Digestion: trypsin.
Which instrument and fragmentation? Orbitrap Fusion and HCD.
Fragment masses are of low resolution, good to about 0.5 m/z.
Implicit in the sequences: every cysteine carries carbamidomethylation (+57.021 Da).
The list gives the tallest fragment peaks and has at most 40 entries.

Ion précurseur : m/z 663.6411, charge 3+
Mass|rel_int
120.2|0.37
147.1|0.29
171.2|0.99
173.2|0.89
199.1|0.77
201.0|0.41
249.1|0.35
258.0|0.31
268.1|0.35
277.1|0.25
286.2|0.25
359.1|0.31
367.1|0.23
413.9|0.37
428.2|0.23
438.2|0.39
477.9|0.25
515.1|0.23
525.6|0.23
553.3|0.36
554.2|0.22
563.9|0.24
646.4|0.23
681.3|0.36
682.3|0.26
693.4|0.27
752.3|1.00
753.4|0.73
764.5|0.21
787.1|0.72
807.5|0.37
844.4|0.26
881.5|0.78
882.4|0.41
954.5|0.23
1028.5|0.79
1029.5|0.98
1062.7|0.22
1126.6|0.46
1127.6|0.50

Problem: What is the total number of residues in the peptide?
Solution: The peptide has 18 residues.

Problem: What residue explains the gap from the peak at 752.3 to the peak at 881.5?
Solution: The residue matching the gap of 129.2 is glutamate (E), residue mass 129.0.

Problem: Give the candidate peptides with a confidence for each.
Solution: VVSMPCTSVFEAQDAGYK (0.99)

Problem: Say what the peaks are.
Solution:
ion	m/z
y(1)	147.1
y(3)	367.1
y(4)	438.2
y(5)	553.3
y(5)++	277.1
y(6)	681.3
y(7)	752.3
y(8)	881.5
y(9)	1028.5
y(9)++	515.1
y(10)	1127.6
y(14)++	787.1
b(2)	199.1
b(3)	286.2
b(8)-H2O	844.4
a(2)	171.2
imm. F	120.2
y(8) 13C	882.4

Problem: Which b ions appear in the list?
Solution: b2 and b3.

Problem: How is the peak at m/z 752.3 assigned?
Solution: m/z 752.3 = y(7); the last 7 residues (AQDAGYK), charge 1+.